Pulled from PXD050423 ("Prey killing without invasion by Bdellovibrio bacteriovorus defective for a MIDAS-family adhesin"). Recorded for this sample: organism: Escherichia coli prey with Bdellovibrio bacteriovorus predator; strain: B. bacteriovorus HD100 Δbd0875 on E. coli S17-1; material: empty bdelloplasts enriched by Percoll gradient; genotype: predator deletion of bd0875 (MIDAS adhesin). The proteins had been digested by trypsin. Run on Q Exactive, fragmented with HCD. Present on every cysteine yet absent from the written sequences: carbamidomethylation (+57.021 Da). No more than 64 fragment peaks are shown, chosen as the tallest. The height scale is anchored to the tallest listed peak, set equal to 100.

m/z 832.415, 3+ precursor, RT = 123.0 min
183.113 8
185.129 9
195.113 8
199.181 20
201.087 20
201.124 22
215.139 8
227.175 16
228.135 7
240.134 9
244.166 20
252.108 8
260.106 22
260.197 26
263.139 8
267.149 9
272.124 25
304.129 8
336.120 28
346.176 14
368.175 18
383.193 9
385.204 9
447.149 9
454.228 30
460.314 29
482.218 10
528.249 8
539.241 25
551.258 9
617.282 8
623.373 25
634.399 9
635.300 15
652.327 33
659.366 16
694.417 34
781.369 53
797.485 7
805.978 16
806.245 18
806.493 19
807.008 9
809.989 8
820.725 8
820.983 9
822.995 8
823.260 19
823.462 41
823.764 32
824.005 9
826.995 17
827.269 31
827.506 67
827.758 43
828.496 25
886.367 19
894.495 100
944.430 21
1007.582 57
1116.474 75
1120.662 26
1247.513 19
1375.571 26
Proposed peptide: MVHNGIEYGDMQLIAEAYSLLK
Probability correct: 0.99
Competing matches: none in contention
Modifications: none
Calculated monoisotopic mass: 2494.2236 Da
Explained intensity: 59%
Precursor neutral mass: 2494.223 Da
Fragment matches: y2 260.197 | y4 460.314 | y5 623.373 | y6 694.417 | y7 823.462 | y8 894.495 | y9 1007.582 | y10 1120.662 | b3 368.175 | b4 482.218 | b5 539.241 | b6 652.327 | b7 781.369 | b8 944.430 | b10 1116.474 | b11 1247.513 | b12 1375.571 | b6-NH3 635.300 | int(SL-H2O) 183.113 | int(IA) 185.129 | int(LI-CO) 199.181 | int(AE) 201.087 | int(SL) 201.124 | int(LI) 227.175 | int(HN) 252.108 | int(MQ) 260.106 | int(AEA) 272.124 | int(YGD) 336.120